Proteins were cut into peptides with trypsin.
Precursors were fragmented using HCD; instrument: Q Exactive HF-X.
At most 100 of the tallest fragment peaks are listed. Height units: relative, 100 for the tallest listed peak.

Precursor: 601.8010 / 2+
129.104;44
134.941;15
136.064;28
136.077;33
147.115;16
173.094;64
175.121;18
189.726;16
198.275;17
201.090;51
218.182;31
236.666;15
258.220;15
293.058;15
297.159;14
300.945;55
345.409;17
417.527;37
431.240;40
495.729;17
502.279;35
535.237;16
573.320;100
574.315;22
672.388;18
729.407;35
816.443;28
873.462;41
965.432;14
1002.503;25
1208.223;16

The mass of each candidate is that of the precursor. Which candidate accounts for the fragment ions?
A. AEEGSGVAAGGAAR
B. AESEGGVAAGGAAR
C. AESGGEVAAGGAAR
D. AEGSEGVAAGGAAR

The peptide is AEEGSGVAAGGAAR (A).

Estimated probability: 0.99
Annotated peaks: 173.094 (a2+), 175.121 (y1+), 201.090 (b2+), 431.240 (y5+), 502.279 (y6+), 573.320 (y7+), 672.388 (y8+), 729.407 (y9+), 816.443 (y10+), 873.462 (y11+), 1002.503 (y12+)